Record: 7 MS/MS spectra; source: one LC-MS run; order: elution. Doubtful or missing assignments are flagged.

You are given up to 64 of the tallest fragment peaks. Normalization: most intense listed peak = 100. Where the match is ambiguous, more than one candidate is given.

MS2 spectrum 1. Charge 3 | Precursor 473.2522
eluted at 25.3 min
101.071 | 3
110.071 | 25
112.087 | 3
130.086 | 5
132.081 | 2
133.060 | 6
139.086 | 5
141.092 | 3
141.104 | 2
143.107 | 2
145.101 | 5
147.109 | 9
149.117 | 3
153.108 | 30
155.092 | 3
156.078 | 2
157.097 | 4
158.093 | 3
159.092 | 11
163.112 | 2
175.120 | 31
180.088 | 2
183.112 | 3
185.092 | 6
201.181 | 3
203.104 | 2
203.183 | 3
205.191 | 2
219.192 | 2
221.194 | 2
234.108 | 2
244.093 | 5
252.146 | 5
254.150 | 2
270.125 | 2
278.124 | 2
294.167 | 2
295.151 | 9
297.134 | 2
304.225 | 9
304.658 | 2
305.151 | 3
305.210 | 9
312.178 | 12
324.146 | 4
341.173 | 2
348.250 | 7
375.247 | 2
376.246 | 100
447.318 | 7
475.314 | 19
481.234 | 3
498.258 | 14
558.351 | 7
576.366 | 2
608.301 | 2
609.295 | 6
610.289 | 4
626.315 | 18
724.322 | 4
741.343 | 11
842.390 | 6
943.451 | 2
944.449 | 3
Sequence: (itraq8)-AVTTN(deam)QWHR
Match probability: 0.99
Labelled peaks:
101.071 | 3 immonium Q
110.071 | 25 immonium H
112.087 | 3 immonium R-NH3
130.086 | 5 n/a
132.081 | 2 n/a
133.060 | 6 n/a
139.086 | 5 n/a
141.092 | 3 n/a
141.104 | 2 n/a
143.107 | 2 n/a
145.101 | 5 n/a
147.109 | 9 n/a
149.117 | 3 n/a
153.108 | 30 n/a
155.092 | 3 n/a
156.078 | 2 n/a
157.097 | 4 n/a
158.093 | 3 y1-NH3
159.092 | 11 immonium W
163.112 | 2 n/a
175.120 | 31 y1
180.088 | 2 n/a
183.112 | 3 n/a
185.092 | 6 TT-H2O internal
201.181 | 3 n/a
203.104 | 2 TT internal
203.183 | 3 n/a
205.191 | 2 n/a
219.192 | 2 n/a
221.194 | 2 n/a
234.108 | 2 n/a
244.093 | 5 N(deam)Q internal
252.146 | 5 n/a
254.150 | 2 n/a
270.125 | 2 n/a
278.124 | 2 n/a
294.167 | 2 y2-H2O
295.151 | 9 y2-NH3
297.134 | 2 n/a
304.225 | 9 n/a
304.658 | 2 n/a
305.151 | 3 y4-NH3^2+
305.210 | 9 n/a
312.178 | 12 y2
324.146 | 4 WH internal
341.173 | 2 n/a
348.250 | 7 n/a
375.247 | 2 n/a
376.246 | 100 b1
447.318 | 7 n/a
475.314 | 19 b2
481.234 | 3 y3-NH3
498.258 | 14 y3
558.351 | 7 b3-H2O
576.366 | 2 b3
608.301 | 2 y4-H2O
609.295 | 6 y4-NH3
610.289 | 4 n/a
626.315 | 18 y4
724.322 | 4 y5-NH3
741.343 | 11 y5
842.390 | 6 y6
943.451 | 2 n/a
944.449 | 3 n/a

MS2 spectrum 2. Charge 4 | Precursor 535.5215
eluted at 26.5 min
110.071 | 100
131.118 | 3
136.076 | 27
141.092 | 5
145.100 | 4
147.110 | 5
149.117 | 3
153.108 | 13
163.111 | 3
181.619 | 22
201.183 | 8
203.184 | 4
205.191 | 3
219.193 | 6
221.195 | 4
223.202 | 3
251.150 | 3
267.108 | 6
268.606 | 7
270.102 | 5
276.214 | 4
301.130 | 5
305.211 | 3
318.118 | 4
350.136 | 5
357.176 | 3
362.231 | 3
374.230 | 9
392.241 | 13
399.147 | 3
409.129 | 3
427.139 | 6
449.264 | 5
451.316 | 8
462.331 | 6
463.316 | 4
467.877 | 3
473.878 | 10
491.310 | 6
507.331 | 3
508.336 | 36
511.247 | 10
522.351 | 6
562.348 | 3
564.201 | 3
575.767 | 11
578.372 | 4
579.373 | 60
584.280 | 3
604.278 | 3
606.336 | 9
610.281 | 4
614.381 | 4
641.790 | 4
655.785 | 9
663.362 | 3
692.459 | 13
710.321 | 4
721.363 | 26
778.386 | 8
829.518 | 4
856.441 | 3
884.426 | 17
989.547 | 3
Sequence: no reliable match

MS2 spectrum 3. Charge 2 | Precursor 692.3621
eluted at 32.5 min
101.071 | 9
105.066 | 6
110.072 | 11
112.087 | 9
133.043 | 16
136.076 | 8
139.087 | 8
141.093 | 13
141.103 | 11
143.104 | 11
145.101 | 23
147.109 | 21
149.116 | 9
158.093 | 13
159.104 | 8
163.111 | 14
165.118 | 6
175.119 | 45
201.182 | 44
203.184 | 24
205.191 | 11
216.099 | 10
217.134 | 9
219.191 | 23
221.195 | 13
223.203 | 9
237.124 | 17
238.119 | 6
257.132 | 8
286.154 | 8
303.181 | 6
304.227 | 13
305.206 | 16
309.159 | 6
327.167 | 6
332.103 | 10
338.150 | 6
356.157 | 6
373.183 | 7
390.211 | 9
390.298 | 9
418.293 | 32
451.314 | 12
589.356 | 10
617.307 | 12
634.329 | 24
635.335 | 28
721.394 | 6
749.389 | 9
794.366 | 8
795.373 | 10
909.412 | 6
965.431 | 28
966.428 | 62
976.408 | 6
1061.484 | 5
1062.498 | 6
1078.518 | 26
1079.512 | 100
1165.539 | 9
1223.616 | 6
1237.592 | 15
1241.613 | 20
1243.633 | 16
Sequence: (itraq8)-IGNC(cam)PFSQR via the M+1 peak
Match probability: 0.99
Labelled peaks:
101.071 | 9 immonium Q
105.066 | 6 n/a
110.072 | 11 n/a
112.087 | 9 immonium R-NH3
133.043 | 16 immonium C(cam)
136.076 | 8 n/a
139.087 | 8 n/a
141.093 | 13 n/a
141.103 | 11 n/a
143.104 | 11 n/a
145.101 | 23 n/a
147.109 | 21 n/a
149.116 | 9 n/a
158.093 | 13 y1-NH3
159.104 | 8 n/a
163.111 | 14 n/a
165.118 | 6 n/a
175.119 | 45 y1
201.182 | 44 n/a
203.184 | 24 n/a
205.191 | 11 n/a
216.099 | 10 n/a
217.134 | 9 n/a
219.191 | 23 n/a
221.195 | 13 n/a
223.203 | 9 n/a
237.124 | 17 n/a
238.119 | 6 n/a
257.132 | 8 n/a
286.154 | 8 y2-NH3
303.181 | 6 y2
304.227 | 13 n/a
305.206 | 16 n/a
309.159 | 6 y5-NH3^2+
327.167 | 6 n/a
332.103 | 10 GNC(cam) internal
338.150 | 6 n/a
356.157 | 6 n/a
373.183 | 7 y3-NH3
390.211 | 9 y3
390.298 | 9 a1
418.293 | 32 b1
451.314 | 12 n/a
589.356 | 10 b3
617.307 | 12 y5-NH3
634.329 | 24 y5
635.335 | 28 y5 M+1
721.394 | 6 a4
749.389 | 9 b4
794.366 | 8 y6
795.373 | 10 y6 M+1
909.412 | 6 n/a
965.431 | 28 y8
966.428 | 62 y8 M+1
976.408 | 6 n/a
1061.484 | 5 n/a
1062.498 | 6 n/a
1078.518 | 26 n/a
1079.512 | 100 n/a
1165.539 | 9 n/a
1223.616 | 6 n/a
1237.592 | 15 n/a
1241.613 | 20 n/a
1243.633 | 16 n/a

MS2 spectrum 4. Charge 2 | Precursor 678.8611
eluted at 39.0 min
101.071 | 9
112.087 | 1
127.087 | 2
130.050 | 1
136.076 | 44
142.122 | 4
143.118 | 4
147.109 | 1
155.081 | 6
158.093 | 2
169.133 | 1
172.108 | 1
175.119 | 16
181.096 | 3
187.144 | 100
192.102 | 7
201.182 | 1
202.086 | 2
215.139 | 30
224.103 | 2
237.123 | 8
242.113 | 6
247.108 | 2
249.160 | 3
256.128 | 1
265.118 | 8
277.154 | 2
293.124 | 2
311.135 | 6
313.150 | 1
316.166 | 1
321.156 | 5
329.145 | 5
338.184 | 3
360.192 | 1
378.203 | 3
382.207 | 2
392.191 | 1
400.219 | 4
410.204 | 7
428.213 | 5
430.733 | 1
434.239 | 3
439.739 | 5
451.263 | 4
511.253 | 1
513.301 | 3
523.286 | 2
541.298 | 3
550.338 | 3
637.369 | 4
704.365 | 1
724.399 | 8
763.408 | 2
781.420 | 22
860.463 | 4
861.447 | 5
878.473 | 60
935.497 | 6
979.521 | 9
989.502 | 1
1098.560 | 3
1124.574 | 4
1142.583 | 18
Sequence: TIYTPGSSVLYR
Match probability: 0.99
Labelled peaks:
101.071 | 9 n/a
112.087 | 1 immonium R-NH3
127.087 | 2 PG-CO internal
130.050 | 1 n/a
136.076 | 44 immonium Y
142.122 | 4 n/a
143.118 | 4 n/a
147.109 | 1 n/a
155.081 | 6 PG internal
158.093 | 2 y1-NH3
169.133 | 1 n/a
172.108 | 1 n/a
175.119 | 16 y1
181.096 | 3 n/a
187.144 | 100 a2
192.102 | 7 n/a
201.182 | 1 n/a
202.086 | 2 n/a
215.139 | 30 b2
224.103 | 2 PGS-H2O internal
237.123 | 8 YT-CO internal
242.113 | 6 PGS internal
247.108 | 2 YT-H2O internal
249.160 | 3 IY-CO internal
256.128 | 1 TPG internal
265.118 | 8 YT internal
277.154 | 2 IY internal
293.124 | 2 n/a
311.135 | 6 n/a
313.150 | 1 n/a
316.166 | 1 n/a
321.156 | 5 y2-NH3
329.145 | 5 PGSS internal
338.184 | 3 y2
360.192 | 1 b3-H2O
378.203 | 3 b3
382.207 | 2 y7-H2O^2+
392.191 | 1 n/a
400.219 | 4 n/a
410.204 | 7 n/a
428.213 | 5 PGSSV internal
430.733 | 1 y8-H2O^2+
434.239 | 3 y3-NH3
439.739 | 5 y8^2+
451.263 | 4 y3
511.253 | 1 n/a
513.301 | 3 n/a
523.286 | 2 n/a
541.298 | 3 PGSSVL internal
550.338 | 3 y4
637.369 | 4 y5
704.365 | 1 n/a
724.399 | 8 y6
763.408 | 2 y7-H2O
781.420 | 22 y7
860.463 | 4 y8-H2O
861.447 | 5 y8-NH3
878.473 | 60 y8
935.497 | 6 n/a
979.521 | 9 y9
989.502 | 1 n/a
1098.560 | 3 n/a
1124.574 | 4 y10-H2O
1142.583 | 18 y10

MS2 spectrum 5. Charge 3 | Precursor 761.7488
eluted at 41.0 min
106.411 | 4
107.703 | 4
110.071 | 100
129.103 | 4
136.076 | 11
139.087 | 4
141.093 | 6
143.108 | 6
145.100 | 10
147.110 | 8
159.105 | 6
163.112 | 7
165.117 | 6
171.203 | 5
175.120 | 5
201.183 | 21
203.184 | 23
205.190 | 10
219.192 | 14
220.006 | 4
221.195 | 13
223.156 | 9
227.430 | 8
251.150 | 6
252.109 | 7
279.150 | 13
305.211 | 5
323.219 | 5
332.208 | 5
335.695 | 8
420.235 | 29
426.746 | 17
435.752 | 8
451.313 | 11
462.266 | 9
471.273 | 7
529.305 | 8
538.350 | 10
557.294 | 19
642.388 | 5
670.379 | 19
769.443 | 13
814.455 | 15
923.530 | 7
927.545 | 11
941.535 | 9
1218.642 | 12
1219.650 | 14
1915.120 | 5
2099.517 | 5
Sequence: (itraq8)-DHLVTAYNHLFESK(itraq8) via the M+1 peak
Match probability: 0.99
Labelled peaks:
106.411 | 4 n/a
107.703 | 4 n/a
110.071 | 100 immonium H
129.103 | 4 n/a
136.076 | 11 immonium Y
139.087 | 4 n/a
141.093 | 6 n/a
143.108 | 6 n/a
145.100 | 10 n/a
147.110 | 8 n/a
159.105 | 6 n/a
163.112 | 7 n/a
165.117 | 6 n/a
171.203 | 5 n/a
175.120 | 5 n/a
201.183 | 21 n/a
203.184 | 23 n/a
205.190 | 10 n/a
219.192 | 14 n/a
220.006 | 4 n/a
221.195 | 13 n/a
223.156 | 9 HL-CO internal
227.430 | 8 n/a
251.150 | 6 HL internal
252.109 | 7 NH internal
279.150 | 13 b2^2+
305.211 | 5 tag ion
323.219 | 5 n/a
332.208 | 5 n/a
335.695 | 8 b3^2+
420.235 | 29 b1
426.746 | 17 b5-H2O^2+
435.752 | 8 b5^2+
451.313 | 11 y1
462.266 | 9 b6-H2O^2+
471.273 | 7 b6^2+
529.305 | 8 a2
538.350 | 10 y2
557.294 | 19 b2
642.388 | 5 a3
670.379 | 19 b3
769.443 | 13 b4
814.455 | 15 y4
923.530 | 7 b6-H2O
927.545 | 11 y5
941.535 | 9 b6
1218.642 | 12 b8
1219.650 | 14 b8 M+1
1915.120 | 5 n/a
2099.517 | 5 n/a

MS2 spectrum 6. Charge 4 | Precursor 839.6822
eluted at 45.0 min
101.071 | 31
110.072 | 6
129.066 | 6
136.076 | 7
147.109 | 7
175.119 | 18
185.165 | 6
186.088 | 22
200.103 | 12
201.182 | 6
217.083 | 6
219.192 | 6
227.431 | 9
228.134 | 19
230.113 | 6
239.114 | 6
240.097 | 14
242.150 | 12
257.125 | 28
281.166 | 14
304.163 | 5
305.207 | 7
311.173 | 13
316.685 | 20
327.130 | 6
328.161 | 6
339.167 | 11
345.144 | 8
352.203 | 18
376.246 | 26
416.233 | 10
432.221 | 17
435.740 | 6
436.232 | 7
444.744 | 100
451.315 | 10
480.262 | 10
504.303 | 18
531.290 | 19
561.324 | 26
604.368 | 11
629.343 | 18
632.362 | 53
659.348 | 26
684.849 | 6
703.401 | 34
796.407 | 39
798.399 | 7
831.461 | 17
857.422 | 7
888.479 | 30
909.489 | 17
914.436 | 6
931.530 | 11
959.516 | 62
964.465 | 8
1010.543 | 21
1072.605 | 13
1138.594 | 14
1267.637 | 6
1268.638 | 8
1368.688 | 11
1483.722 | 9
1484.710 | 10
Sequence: (itraq8)-AQGAAQGAIQGAVVDTQDTEQTLHQVQER via the M+2 peak
Match probability: 0.98
Labelled peaks:
101.071 | 31 immonium Q
110.072 | 6 immonium H
129.066 | 6 GA internal
136.076 | 7 n/a
147.109 | 7 n/a
175.119 | 18 y1
185.165 | 6 n/a
186.088 | 22 QG internal
200.103 | 12 AQ internal
201.182 | 6 n/a
217.083 | 6 DT internal
219.192 | 6 n/a
227.431 | 9 n/a
228.134 | 19 QV internal
230.113 | 6 TQ internal
239.114 | 6 n/a
240.097 | 14 n/a
242.150 | 12 IQ internal
257.125 | 28 QGA internal
281.166 | 14 n/a
304.163 | 5 y2
305.207 | 7 n/a
311.173 | 13 n/a
316.685 | 20 n/a
327.130 | 6 n/a
328.161 | 6 QGAA internal
339.167 | 11 n/a
345.144 | 8 n/a
352.203 | 18 n/a
376.246 | 26 b1
416.233 | 10 n/a
432.221 | 17 y3
435.740 | 6 n/a
436.232 | 7 n/a
444.744 | 100 n/a
451.315 | 10 n/a
480.262 | 10 n/a
504.303 | 18 b2
531.290 | 19 y4
561.324 | 26 b3
604.368 | 11 a4
629.343 | 18 n/a
632.362 | 53 b4
659.348 | 26 y5
684.849 | 6 y11^2+
703.401 | 34 b5
796.407 | 39 y6
798.399 | 7 n/a
831.461 | 17 b6
857.422 | 7 n/a
888.479 | 30 b7
909.489 | 17 y7
914.436 | 6 y15^2+
931.530 | 11 a8
959.516 | 62 b8
964.465 | 8 n/a
1010.543 | 21 y8
1072.605 | 13 b9
1138.594 | 14 y9
1267.637 | 6 y10
1268.638 | 8 y10 M+1
1368.688 | 11 y11
1483.722 | 9 y12
1484.710 | 10 n/a

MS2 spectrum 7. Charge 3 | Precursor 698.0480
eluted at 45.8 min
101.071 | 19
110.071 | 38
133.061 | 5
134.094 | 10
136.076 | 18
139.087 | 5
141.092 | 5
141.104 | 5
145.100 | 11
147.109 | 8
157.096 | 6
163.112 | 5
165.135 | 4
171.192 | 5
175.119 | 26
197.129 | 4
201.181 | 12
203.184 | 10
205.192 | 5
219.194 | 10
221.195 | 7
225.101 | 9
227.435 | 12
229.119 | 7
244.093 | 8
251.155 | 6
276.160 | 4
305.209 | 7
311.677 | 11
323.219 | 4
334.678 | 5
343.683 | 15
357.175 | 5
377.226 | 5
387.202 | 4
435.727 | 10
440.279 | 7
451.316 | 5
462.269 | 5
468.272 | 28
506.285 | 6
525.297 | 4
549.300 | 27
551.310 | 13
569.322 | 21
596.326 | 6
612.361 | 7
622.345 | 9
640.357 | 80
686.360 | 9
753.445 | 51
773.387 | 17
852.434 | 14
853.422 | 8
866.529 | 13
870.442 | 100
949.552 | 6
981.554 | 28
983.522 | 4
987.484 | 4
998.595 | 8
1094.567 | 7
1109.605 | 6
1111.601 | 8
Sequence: (itraq8)-YTAILN(deam)QIPSHSTSVR
Match probability: 0.90
Labelled peaks:
101.071 | 19 immonium Q
110.071 | 38 immonium H
133.061 | 5 n/a
134.094 | 10 n/a
136.076 | 18 immonium Y
139.087 | 5 n/a
141.092 | 5 n/a
141.104 | 5 n/a
145.100 | 11 n/a
147.109 | 8 n/a
157.096 | 6 n/a
163.112 | 5 n/a
165.135 | 4 n/a
171.192 | 5 n/a
175.119 | 26 y1
197.129 | 4 n/a
201.181 | 12 n/a
203.184 | 10 n/a
205.192 | 5 n/a
219.194 | 10 n/a
221.195 | 7 n/a
225.101 | 9 n/a
227.435 | 12 n/a
229.119 | 7 LN(deam) internal
244.093 | 8 N(deam)Q internal
251.155 | 6 n/a
276.160 | 4 n/a
305.209 | 7 n/a
311.677 | 11 n/a
323.219 | 4 n/a
334.678 | 5 y6-H2O^2+
343.683 | 15 y6^2+
357.175 | 5 LN(deam)Q internal
377.226 | 5 n/a
387.202 | 4 y7^2+
435.727 | 10 y8^2+
440.279 | 7 a1
451.316 | 5 n/a
462.269 | 5 y4
468.272 | 28 b1
506.285 | 6 n/a
525.297 | 4 n/a
549.300 | 27 y5
551.310 | 13 b2-H2O
569.322 | 21 b2
596.326 | 6 n/a
612.361 | 7 a3
622.345 | 9 b3-H2O
640.357 | 80 b3
686.360 | 9 y6
753.445 | 51 b4
773.387 | 17 y7
852.434 | 14 y8-H2O
853.422 | 8 y8-NH3
866.529 | 13 b5
870.442 | 100 y8
949.552 | 6 n/a
981.554 | 28 b6
983.522 | 4 y9
987.484 | 4 n/a
998.595 | 8 n/a
1094.567 | 7 y10-NH3
1109.605 | 6 b7
1111.601 | 8 y10

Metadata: Species: Capra hircus. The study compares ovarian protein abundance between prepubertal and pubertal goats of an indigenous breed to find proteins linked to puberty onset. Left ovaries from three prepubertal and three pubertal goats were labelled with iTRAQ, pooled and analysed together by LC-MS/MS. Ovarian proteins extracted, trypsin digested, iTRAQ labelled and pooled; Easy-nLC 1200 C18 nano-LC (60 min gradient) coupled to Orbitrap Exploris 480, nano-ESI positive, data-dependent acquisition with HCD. Sample conditions: strain: Anhui white goat; material: ovary; itraq mix: prepubertal and pubertal ovaries. Peptides were produced with trypsin as the protease.